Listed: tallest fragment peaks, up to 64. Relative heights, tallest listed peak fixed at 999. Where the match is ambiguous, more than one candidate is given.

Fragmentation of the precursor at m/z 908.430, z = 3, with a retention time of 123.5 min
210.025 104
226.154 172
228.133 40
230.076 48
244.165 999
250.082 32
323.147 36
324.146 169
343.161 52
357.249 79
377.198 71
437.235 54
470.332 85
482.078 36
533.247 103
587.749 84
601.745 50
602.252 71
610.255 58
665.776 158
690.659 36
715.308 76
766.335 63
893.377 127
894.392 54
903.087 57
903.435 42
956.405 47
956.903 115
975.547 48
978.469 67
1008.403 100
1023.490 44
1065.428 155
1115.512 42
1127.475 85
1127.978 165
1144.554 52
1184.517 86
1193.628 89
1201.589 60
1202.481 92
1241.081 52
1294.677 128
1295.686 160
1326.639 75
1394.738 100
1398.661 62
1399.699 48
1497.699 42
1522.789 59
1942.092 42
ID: GFRGDGSTDN[Deamidated]GHQVTSMYLNDLLPK
Chance of being right: 98%
Lower-ranked matches: none found
Modified residues: deamidation on N10
Elemental formula: C116H179N33O41S
Theoretical neutral mass: 2722.2657 Da
Cleavages seen: 13 of 24
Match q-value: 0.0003
From protein: Uncharacterized protein (LtaPh_0503500, A0A640K7X8)
Location: 282-306
Measured neutral mass: 2722.268 Da
Residues the ladder does not order: G1-D5, G6-D9, S16-M17, L19-D21, P24-K25
Ion assignments: y2-H2O (226.154), internal-QV (228.133), internal-ND (230.076), y2 (244.165), internal-GHQ (323.147), internal-LND (343.161), y3 (357.249), y4 (470.332), b5 (533.247), b12^2 (601.745), b12^2 iso1 (602.252), b13^2 (665.776), b14^2 (715.308), b9 (893.377), b18^2 (956.405), y8 (975.547), b10 (1008.403), b11 (1065.428), b21^2 (1127.475), b21^2 iso1 (1127.978), y10 (1193.628), b12 (1202.481), y11 (1294.677), y11 iso1 (1295.686)

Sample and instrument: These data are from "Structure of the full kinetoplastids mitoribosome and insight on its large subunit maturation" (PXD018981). Organisms in this study: Leishmania tarentolae and Trypanosoma cruzi cruzi. Cleavage enzyme: trypsin. Measured on Q Exactive (HCD).